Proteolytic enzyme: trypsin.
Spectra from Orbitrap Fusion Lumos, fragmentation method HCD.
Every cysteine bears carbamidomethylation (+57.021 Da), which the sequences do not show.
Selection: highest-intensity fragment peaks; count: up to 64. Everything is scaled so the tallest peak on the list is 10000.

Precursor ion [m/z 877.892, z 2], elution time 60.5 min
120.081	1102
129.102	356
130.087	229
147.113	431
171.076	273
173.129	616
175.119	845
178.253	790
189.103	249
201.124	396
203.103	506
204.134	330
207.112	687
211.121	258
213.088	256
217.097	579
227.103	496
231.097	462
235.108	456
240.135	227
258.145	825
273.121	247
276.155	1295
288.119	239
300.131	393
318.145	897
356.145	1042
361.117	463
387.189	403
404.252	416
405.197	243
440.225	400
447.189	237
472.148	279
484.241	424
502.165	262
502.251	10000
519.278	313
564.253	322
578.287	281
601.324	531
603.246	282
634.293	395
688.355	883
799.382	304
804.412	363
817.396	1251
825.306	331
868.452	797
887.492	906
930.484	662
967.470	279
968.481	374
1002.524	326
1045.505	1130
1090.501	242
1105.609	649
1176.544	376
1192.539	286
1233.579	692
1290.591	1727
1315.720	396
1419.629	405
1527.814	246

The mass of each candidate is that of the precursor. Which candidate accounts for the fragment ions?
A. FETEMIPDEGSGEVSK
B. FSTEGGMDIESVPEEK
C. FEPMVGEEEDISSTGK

The answer is B.

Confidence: 99%
Annotation: y1 147.113, y2 276.155, y3 405.197, y4 502.251, y5 601.324, y6 688.355, y7 817.396, y8 930.484, y9 1045.505, y10 1176.544, y11 1233.579, y12 1290.591, y13 1419.629, b2 235.108, b8 825.306, y1-H2O 129.102, y1-NH3 130.087, y2-H2O 258.145, y3-H2O 387.189, y4-H2O 484.241, y7-H2O 799.382, b2-H2O 217.097, b3-H2O 318.145, b4-H2O 447.189, a2 207.112, int TE-CO 203.103, int TE-H2O 213.088, int PE 227.103, int TE 231.097, int TEG 288.119, int PEE 356.145, int GGMD 361.117, F immonium 120.081